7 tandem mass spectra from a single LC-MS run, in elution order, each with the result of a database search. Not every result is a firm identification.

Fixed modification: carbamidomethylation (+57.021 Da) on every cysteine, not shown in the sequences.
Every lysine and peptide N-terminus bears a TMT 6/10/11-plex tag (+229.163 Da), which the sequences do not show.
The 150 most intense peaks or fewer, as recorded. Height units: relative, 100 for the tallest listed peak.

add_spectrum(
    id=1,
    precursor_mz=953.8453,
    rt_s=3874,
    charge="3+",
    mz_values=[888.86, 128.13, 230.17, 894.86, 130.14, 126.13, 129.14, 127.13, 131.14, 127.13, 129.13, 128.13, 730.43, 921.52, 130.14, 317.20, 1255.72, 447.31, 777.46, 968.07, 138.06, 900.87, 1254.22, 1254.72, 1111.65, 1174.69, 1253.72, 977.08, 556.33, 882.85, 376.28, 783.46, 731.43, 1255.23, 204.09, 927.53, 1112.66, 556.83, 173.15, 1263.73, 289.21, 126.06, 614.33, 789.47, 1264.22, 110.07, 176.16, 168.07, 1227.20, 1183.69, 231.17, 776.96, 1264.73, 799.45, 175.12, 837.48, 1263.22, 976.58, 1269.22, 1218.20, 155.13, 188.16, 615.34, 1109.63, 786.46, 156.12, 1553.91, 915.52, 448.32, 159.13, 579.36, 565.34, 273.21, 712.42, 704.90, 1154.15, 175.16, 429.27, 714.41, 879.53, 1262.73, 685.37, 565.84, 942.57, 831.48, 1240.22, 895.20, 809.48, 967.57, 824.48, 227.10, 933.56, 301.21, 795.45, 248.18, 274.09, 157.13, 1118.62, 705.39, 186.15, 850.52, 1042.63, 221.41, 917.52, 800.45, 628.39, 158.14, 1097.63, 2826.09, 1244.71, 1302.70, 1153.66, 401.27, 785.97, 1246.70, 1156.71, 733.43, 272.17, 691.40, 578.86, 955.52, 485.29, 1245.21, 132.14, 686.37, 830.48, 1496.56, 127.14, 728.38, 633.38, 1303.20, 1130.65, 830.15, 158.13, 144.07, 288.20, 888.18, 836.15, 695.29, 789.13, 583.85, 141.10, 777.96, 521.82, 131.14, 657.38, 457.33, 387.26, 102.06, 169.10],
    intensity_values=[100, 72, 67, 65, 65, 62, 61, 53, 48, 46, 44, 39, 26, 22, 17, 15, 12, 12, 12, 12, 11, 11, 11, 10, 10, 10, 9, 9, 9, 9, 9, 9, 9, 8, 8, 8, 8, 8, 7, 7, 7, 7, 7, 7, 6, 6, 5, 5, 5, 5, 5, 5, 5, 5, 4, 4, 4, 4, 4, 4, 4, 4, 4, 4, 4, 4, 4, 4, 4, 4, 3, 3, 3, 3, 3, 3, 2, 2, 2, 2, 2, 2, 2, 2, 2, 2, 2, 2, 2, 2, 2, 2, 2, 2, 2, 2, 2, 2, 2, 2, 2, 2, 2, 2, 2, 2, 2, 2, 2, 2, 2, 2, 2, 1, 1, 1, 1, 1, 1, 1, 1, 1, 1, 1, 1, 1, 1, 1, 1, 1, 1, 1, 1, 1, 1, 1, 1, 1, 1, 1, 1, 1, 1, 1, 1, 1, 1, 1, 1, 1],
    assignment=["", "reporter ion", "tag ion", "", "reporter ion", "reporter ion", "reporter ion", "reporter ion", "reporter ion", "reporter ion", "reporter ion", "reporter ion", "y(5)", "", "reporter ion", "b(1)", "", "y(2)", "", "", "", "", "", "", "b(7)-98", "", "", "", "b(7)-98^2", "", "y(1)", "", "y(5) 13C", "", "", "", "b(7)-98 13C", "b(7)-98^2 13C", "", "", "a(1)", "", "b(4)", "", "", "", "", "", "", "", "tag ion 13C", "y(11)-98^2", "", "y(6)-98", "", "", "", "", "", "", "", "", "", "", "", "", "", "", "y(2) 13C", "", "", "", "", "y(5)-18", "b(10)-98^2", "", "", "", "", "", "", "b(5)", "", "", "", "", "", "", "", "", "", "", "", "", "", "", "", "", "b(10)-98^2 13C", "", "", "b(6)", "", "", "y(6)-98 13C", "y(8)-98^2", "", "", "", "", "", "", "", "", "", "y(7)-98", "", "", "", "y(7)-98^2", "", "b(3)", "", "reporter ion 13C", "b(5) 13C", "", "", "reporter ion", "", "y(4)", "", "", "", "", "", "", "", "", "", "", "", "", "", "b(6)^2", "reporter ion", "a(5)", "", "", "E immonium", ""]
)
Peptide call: SPAEAKS(+79.97)PAEVKS(+79.97)PGEAK 0.99

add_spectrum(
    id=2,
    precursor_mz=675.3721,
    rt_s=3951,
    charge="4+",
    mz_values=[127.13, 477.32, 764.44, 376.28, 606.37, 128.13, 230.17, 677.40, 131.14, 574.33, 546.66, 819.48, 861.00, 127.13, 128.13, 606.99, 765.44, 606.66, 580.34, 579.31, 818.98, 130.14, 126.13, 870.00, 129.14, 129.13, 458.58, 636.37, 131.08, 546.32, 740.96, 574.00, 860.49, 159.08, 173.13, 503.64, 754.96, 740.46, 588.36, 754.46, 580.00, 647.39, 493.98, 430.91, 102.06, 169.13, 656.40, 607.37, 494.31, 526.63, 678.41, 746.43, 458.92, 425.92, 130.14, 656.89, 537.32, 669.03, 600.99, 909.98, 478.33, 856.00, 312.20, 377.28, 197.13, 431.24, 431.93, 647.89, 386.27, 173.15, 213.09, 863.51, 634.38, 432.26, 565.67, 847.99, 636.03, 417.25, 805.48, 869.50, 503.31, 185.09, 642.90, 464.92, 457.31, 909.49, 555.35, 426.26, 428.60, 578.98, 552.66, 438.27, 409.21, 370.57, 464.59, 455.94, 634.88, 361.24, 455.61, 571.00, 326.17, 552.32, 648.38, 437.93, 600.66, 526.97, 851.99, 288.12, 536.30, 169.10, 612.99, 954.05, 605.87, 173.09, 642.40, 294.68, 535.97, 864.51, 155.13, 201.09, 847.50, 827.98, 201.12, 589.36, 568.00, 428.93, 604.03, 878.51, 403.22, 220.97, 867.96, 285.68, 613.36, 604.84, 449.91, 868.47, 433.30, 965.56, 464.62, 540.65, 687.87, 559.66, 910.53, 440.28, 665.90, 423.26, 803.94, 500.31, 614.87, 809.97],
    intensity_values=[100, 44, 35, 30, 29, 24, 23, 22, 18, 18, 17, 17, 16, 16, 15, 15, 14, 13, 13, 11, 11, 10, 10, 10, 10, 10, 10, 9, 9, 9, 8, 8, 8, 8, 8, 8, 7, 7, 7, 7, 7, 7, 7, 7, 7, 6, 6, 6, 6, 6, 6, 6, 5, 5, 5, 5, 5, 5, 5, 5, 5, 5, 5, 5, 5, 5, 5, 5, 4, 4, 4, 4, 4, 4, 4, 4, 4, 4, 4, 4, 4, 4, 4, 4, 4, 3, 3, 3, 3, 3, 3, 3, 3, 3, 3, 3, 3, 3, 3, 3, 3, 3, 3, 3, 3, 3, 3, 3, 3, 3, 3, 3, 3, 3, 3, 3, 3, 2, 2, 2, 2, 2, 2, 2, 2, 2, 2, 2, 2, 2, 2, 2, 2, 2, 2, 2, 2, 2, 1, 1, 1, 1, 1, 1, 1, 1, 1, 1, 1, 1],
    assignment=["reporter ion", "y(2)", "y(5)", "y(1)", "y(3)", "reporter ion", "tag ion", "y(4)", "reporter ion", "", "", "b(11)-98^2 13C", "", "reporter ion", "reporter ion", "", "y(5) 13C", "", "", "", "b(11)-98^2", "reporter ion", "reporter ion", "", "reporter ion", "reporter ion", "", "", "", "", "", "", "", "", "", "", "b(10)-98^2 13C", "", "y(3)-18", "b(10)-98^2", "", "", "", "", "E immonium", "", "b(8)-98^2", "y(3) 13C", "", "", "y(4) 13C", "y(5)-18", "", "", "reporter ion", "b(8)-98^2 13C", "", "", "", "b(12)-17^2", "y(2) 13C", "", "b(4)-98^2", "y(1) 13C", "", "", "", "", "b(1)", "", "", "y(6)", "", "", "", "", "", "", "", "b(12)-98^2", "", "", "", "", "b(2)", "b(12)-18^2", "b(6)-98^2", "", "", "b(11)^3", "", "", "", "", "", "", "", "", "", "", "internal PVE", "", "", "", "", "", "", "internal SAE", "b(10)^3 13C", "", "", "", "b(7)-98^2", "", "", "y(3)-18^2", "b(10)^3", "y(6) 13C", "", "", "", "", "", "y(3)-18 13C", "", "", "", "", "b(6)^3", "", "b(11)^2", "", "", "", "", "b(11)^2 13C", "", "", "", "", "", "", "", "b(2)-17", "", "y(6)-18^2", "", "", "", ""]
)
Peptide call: RAPS(+79.97)KETTPVETVSAETK 0.95

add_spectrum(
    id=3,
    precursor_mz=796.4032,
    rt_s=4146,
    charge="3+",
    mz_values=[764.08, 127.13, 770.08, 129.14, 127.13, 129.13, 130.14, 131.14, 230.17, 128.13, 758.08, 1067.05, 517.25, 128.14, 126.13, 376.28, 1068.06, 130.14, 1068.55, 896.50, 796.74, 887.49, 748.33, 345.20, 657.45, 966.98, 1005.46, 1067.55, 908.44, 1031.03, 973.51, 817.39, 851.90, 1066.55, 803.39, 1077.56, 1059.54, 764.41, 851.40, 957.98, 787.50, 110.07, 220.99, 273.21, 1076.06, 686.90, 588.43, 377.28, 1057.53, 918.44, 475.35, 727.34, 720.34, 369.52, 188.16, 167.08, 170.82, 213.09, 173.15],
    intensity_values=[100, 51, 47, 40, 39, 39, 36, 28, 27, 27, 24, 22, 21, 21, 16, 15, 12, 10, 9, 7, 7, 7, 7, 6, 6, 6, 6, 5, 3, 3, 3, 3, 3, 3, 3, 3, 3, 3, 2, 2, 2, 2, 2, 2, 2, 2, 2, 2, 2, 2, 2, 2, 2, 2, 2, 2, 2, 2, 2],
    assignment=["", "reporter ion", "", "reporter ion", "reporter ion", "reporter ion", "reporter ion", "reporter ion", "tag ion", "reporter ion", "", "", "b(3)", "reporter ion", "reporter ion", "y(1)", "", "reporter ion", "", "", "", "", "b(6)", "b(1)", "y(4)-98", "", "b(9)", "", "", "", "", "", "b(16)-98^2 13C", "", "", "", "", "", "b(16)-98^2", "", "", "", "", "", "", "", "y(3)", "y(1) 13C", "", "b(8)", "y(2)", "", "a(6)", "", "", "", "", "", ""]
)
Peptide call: DGDSGSLGSPSASRES(+79.97)LVK 0.75; DGDSGSLGSPSAS(+79.97)RESLVK 0.10; DGDSGSLGSPS(+79.97)ASRESLVK 0.10

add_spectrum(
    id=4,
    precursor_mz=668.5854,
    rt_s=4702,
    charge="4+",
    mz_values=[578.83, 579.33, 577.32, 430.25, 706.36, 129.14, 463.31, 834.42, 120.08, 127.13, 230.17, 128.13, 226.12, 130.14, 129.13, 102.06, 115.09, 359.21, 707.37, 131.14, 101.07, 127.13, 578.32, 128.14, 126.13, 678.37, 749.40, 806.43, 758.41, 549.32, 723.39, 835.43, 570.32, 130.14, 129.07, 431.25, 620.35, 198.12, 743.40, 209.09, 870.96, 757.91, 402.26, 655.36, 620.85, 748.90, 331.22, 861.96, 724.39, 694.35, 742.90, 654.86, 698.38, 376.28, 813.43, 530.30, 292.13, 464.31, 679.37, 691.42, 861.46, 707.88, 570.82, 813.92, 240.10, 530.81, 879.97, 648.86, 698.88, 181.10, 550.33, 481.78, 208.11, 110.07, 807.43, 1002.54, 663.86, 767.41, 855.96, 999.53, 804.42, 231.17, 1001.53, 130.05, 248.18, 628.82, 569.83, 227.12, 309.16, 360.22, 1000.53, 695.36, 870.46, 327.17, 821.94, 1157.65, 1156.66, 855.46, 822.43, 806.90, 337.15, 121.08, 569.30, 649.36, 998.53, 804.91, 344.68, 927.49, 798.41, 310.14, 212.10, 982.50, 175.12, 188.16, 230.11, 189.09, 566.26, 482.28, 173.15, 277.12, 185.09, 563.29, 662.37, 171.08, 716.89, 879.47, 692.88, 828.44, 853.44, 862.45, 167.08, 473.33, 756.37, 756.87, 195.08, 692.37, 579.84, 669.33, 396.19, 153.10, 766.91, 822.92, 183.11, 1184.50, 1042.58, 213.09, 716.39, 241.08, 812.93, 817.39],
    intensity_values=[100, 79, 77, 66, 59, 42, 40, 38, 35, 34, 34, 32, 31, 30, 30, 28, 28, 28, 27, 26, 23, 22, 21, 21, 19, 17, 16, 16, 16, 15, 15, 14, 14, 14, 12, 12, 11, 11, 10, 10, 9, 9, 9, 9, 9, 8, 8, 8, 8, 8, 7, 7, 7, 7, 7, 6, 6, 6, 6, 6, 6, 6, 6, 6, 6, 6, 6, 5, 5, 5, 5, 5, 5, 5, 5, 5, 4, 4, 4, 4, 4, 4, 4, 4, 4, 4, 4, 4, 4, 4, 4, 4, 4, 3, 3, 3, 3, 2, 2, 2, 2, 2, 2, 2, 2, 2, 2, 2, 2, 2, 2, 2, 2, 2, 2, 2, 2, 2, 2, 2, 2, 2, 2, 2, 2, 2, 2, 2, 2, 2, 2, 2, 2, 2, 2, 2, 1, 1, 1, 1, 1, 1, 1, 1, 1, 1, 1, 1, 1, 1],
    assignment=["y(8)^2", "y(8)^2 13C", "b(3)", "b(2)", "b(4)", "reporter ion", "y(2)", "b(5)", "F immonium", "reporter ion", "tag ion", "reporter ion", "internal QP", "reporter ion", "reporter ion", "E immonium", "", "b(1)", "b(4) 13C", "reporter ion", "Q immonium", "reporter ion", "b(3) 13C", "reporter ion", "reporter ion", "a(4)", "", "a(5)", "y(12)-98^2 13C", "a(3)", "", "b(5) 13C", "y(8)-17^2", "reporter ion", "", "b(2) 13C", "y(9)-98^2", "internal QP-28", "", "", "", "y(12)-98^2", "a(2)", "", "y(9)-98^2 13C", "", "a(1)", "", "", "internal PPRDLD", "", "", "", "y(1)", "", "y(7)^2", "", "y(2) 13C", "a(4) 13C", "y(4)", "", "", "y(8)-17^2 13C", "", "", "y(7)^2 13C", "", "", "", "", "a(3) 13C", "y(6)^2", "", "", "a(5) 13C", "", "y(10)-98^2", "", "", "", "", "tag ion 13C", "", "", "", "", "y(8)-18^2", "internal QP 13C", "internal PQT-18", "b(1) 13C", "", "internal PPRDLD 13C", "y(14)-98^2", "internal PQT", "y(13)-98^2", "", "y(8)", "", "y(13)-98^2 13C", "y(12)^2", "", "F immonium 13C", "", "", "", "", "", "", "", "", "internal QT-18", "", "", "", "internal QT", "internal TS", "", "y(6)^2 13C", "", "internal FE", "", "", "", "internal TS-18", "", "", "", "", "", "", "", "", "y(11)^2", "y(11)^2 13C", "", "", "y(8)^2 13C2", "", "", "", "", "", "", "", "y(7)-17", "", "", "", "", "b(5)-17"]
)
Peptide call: EAFEQPQTSST(+79.97)PPRDLDSK 0.95

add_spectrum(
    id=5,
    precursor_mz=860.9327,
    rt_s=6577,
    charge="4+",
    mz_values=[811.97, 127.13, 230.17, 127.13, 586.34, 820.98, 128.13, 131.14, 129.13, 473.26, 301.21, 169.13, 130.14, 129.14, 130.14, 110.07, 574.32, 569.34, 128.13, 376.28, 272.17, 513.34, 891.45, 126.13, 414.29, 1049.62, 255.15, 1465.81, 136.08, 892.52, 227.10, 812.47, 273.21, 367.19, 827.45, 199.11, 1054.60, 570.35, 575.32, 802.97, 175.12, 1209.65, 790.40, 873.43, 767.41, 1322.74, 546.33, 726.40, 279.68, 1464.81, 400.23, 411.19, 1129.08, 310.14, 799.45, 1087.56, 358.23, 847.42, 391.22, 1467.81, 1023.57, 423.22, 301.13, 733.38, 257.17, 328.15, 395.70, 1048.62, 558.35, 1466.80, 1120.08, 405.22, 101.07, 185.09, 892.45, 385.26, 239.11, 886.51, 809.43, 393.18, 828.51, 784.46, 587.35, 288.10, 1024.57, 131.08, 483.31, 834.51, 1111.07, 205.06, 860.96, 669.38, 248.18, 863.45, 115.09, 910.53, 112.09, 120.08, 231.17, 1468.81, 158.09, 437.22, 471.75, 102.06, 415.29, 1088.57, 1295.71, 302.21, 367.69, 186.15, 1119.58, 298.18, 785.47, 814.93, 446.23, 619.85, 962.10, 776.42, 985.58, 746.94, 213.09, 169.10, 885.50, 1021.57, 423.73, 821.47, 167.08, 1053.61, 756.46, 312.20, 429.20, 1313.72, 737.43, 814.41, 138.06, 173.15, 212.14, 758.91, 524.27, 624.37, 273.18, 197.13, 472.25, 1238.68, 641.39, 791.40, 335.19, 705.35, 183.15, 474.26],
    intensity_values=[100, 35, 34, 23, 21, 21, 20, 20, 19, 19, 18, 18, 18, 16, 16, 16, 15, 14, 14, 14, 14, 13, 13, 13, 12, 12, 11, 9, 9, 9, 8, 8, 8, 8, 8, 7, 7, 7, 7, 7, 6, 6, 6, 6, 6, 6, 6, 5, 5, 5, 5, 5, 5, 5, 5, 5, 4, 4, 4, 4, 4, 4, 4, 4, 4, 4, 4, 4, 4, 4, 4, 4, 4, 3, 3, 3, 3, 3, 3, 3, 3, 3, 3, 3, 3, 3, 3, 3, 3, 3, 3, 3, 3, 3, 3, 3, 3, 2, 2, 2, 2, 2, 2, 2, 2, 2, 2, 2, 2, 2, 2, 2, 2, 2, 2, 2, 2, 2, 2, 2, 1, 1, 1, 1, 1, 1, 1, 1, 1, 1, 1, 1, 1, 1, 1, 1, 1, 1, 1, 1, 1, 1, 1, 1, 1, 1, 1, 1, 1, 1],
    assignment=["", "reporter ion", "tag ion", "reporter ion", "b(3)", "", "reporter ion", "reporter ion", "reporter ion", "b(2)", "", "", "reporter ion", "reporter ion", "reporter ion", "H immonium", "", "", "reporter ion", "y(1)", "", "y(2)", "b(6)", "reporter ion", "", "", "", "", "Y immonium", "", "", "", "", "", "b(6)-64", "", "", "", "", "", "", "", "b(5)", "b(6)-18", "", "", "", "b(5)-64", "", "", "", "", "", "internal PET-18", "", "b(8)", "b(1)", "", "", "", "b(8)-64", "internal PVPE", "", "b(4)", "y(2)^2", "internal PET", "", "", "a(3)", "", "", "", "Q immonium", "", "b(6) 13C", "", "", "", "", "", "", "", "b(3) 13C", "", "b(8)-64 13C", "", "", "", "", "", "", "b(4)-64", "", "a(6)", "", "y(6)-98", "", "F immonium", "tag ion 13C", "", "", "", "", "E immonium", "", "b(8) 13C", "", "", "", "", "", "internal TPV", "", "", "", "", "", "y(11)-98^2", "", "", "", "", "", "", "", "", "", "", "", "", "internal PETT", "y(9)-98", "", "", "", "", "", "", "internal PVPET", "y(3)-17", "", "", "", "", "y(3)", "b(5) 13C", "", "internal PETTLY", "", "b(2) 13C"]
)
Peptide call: QDIM(+15.99)GTPVPETTLYHTFQQSS(+79.97)LQHK 0.40; QDIM(+15.99)GTPVPETTLYHTFQQS(+79.97)SLQHK 0.35; QDIM(+15.99)GTPVPETTLYHT(+79.97)FQQSSLQHK 0.10

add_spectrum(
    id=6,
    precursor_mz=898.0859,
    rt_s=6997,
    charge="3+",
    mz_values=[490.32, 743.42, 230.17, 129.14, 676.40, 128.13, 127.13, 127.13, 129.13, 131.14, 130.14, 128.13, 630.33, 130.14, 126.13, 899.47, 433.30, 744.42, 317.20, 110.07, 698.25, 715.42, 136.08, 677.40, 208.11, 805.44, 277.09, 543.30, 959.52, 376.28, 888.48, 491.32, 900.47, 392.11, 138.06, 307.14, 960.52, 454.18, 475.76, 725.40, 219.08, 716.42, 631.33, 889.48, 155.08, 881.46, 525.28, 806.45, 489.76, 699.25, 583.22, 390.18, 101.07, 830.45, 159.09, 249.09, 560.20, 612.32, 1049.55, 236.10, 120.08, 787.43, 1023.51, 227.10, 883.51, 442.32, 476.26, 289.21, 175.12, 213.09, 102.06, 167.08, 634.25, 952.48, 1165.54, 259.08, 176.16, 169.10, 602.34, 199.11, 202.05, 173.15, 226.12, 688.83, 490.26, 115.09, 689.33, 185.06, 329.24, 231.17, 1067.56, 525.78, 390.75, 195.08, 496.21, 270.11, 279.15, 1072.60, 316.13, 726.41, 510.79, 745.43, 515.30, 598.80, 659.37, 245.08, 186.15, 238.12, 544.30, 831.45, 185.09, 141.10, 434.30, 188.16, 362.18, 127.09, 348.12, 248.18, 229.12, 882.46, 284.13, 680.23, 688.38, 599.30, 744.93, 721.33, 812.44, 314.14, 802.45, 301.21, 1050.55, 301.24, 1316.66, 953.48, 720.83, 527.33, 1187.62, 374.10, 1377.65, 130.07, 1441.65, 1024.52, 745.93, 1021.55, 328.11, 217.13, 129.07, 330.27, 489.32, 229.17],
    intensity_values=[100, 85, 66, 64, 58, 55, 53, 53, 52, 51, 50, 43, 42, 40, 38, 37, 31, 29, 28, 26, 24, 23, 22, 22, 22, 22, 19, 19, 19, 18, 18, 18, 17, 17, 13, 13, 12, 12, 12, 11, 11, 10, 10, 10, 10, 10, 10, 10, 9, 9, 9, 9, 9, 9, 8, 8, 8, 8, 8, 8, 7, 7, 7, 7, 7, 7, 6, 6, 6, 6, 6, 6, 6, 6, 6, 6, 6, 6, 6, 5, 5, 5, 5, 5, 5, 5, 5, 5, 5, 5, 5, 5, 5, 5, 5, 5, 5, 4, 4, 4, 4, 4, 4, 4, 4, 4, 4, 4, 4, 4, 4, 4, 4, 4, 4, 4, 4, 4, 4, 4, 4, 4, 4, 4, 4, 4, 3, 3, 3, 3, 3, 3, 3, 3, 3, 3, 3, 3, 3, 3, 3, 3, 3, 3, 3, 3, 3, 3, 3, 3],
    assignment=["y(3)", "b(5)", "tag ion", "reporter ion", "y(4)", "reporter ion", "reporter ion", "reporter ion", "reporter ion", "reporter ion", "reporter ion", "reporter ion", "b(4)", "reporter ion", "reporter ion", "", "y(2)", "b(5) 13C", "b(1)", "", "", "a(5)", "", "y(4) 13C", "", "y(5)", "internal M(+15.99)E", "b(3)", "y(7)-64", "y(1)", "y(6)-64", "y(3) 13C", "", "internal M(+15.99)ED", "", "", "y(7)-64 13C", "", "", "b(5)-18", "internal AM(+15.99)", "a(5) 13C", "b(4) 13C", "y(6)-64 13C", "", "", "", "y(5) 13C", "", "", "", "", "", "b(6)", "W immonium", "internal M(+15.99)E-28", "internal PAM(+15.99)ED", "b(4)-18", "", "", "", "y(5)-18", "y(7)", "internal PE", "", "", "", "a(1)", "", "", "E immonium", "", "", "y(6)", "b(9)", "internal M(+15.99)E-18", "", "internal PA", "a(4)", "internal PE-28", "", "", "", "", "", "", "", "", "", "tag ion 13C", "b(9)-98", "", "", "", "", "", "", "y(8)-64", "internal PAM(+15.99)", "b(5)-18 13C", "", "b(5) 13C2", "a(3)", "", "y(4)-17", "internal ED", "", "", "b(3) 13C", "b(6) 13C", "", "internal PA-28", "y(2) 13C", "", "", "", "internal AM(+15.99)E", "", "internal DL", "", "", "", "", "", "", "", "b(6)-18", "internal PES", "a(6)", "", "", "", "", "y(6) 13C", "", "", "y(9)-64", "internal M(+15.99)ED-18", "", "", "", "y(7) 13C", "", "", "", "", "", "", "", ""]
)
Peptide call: SPESLSS(+79.97)PAM(+15.99)EDLAM(+15.99)EWGGK 0.99

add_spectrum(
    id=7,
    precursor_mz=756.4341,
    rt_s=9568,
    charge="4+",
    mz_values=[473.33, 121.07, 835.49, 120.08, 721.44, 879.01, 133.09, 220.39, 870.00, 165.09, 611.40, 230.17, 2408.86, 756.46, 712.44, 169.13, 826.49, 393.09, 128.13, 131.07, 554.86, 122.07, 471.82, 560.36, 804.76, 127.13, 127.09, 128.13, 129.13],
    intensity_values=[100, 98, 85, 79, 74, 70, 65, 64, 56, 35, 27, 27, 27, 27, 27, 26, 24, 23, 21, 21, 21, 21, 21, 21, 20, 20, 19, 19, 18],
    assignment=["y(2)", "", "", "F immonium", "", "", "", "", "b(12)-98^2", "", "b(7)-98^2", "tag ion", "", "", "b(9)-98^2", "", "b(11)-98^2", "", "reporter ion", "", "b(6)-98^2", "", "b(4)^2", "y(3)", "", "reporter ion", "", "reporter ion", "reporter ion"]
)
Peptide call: IEKLPS(+79.97)ISDLDSIFGPVLSPK 0.90

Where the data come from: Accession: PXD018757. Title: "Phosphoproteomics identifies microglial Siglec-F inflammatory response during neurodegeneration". Origin (species): Mus musculus. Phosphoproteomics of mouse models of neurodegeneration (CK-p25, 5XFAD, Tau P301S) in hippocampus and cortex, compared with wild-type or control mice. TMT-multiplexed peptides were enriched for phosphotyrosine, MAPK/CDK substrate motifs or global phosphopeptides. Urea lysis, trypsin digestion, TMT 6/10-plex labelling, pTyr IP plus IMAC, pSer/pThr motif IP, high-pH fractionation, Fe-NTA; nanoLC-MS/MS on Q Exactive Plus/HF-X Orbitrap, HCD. Recorded for this sample: method: TMT labelled, phosphopeptide enrichment, LC-MS/MS. The sample was digested using trypsin. How were the ions fragmented? By HCD.